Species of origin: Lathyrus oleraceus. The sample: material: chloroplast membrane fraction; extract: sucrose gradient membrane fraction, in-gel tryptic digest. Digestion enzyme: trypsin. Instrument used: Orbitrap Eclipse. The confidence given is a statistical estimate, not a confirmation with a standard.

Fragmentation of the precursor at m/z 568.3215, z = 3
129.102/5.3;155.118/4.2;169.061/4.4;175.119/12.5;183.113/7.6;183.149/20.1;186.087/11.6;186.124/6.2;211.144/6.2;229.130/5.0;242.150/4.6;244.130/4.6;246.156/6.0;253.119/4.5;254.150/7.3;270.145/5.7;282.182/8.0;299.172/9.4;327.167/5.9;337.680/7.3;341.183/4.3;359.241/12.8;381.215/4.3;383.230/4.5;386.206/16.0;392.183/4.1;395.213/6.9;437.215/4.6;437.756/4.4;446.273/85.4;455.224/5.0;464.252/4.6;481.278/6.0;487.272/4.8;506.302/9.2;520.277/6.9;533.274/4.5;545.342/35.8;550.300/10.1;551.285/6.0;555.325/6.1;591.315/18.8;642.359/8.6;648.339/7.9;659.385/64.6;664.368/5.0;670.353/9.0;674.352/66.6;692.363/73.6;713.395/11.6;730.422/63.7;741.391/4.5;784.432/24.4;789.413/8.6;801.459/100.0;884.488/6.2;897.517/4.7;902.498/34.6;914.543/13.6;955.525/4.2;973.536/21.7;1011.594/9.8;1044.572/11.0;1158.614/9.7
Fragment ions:
y_1 175.119
y_2 246.156
y_3 359.241
y_4 446.273
y_5 545.342
y_6 659.385
y_7 730.422
y_8 801.459
y_9 914.543
y_10 1011.594
y_10²⁺ 506.302
b_2 244.130
b_4 520.277
b_5 591.315
b_6 692.363
b_7 789.413
b_7²⁺ 395.213
b_8 902.498
b_9 973.536
b_9²⁺ 487.272
b_10 1044.572
b_11 1158.614
y_2-NH3 229.130
y_6-NH3 642.359
y_7-NH3 713.395
y_8-NH3 784.432
y_9-NH3 897.517
b_6-H2O 674.352
b_6-H2O²⁺ 337.680
b_7-H2O²⁺ 386.206
b_8-H2O 884.488
b_9-H2O 955.525
a_6 664.368
PI-CO internal 183.149
AN internal 186.087
PI internal 211.144
ATP internal 270.145
PIA internal 282.182
LATP internal 383.230
DYL internal 392.183
First choice: KDYLATPIAANVSLAR, probability 99%
Formula: C76H127N21O23; Matched intensity: 86%; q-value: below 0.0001; Source protein: Ferritin (KIW84_076769, A0A9D4W0Q4); Position in protein: 67-82; Precursor neutral mass: 1701.943 Da